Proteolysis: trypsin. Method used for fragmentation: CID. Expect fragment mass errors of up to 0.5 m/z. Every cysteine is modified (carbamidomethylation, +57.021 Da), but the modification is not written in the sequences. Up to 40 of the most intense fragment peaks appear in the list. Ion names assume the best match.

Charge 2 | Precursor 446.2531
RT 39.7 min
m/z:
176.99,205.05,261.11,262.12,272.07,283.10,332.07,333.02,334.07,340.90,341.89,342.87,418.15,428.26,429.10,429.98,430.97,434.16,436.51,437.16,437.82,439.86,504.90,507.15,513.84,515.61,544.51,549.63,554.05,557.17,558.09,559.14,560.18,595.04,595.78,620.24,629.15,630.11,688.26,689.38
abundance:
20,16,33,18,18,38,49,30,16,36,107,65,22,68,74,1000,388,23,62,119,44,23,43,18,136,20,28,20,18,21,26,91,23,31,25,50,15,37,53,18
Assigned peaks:
- 261.11: b2 +M[+15.9949]I
- 688.26: b6
- 437.16: parent-H2O(2+)
- 689.38: b6 iso1
Call: M[+15.9949]IAEVKGK
Match probability: 0.65
Next best: anything else (0.35)
Observed mass: 890.492 Da